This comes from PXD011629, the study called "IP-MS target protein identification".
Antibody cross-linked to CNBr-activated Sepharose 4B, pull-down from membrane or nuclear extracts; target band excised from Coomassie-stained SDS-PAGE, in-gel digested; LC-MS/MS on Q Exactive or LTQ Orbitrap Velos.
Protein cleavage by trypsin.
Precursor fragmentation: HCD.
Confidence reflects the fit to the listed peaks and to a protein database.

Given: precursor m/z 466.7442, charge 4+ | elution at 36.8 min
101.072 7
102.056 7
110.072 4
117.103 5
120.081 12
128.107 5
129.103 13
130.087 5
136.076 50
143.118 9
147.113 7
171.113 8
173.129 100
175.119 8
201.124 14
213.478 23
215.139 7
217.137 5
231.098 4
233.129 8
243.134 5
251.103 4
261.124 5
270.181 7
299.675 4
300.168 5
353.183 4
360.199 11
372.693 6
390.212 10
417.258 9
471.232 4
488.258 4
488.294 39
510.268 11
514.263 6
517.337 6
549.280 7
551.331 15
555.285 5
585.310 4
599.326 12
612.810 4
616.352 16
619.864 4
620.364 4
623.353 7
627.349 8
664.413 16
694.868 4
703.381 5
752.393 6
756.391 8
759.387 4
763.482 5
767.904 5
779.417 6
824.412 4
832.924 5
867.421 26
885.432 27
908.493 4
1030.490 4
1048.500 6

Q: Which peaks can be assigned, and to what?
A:
immonium Q 101.072
immonium E 102.056
y1-H2O 129.103
y1-NH3 130.087
immonium Y 136.076
y1 147.113
a2 173.129
b2 201.124
internal-LE-CO 215.139
internal-LE 243.134
y5-NH3 2+ 300.168
y6 2+ 390.212
y3 417.258
y4 488.294
internal-RLED 514.263
y13 3+ 555.285
y5-NH3 599.326
y5 616.352
y11-NH3 2+ 694.868
y11 2+ 703.381
y12-NH3 2+ 759.387
y12 2+ 767.904
y6 779.417

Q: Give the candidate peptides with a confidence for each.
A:
1) SLEELRLEDYQANRK	very high
Looks chimeric with: GLVLGPIHK (2+), giving b2 171.113, b3 270.181, y5 551.331, y6 664.413, y7 763.482